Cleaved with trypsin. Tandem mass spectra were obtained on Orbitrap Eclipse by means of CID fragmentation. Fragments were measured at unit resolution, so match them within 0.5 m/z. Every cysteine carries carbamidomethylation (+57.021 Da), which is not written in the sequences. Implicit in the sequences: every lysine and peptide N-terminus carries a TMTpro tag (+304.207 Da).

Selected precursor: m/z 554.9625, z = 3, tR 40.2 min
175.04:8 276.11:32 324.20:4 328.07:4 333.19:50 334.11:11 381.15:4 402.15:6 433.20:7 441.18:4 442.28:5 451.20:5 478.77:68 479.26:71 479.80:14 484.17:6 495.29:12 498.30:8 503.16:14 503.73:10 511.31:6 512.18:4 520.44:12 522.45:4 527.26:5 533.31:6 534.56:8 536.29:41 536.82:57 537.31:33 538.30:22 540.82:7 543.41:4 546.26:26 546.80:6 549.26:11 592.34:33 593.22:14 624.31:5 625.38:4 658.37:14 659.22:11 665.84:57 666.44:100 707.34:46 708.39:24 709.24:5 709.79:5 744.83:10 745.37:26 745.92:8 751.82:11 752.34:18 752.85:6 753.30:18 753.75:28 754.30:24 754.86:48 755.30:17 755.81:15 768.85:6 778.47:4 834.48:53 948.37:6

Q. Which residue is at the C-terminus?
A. Arginine, R.

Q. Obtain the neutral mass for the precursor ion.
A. It comes to 1661.866 Da, via (m/z − 1.00728) × 3.

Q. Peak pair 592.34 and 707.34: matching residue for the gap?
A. The gap amounts to 115.00; the matching residue is aspartate (D) at residue mass 115.03.

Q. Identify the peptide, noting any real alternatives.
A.
  TADDAARPLDSAR	99%

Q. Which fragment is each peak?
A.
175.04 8 y1
276.11 32 n/a
324.20 4 n/a
328.07 4 n/a
333.19 50 y3
334.11 11 n/a
381.15 4 n/a
402.15 6 n/a
433.20 7 n/a
441.18 4 n/a
442.28 5 n/a
451.20 5 n/a
478.77 68 n/a
479.26 71 y9(2+)
479.80 14 n/a
484.17 6 n/a
495.29 12 n/a
498.30 8 n/a
503.16 14 b7(2+)
503.73 10 n/a
511.31 6 n/a
512.18 4 n/a
520.44 12 n/a
522.45 4 n/a
527.26 5 n/a
533.31 6 n/a
534.56 8 n/a
536.29 41 y10(2+)
536.82 57 n/a
537.31 33 n/a
538.30 22 n/a
540.82 7 n/a
543.41 4 n/a
546.26 26 n/a
546.80 6 n/a
549.26 11 parent-18(3+)
592.34 33 b3
593.22 14 b3 13C
624.31 5 n/a
625.38 4 n/a
658.37 14 y6
659.22 11 n/a
665.84 57 b10(2+)
666.44 100 n/a
707.34 46 b4
708.39 24 b4 13C
709.24 5 n/a
709.79 5 n/a
744.83 10 n/a
745.37 26 b12(2+)
745.92 8 n/a
751.82 11 n/a
752.34 18 n/a
752.85 6 n/a
753.30 18 n/a
753.75 28 n/a
754.30 24 n/a
754.86 48 n/a
755.30 17 n/a
755.81 15 n/a
768.85 6 n/a
778.47 4 b5
834.48 53 n/a
948.37 6 n/a

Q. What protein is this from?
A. Arsenical pump-driving ATPase (KY5_4332c, A0A291QC27), residues 14 to 26.

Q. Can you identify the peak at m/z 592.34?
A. The ion b3 accounts for m/z 592.34: the first 3 residues (TAD), charge 1+.

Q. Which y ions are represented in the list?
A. y1, y3, y6, y9 and y10.

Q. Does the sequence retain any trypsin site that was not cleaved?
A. No site was missed.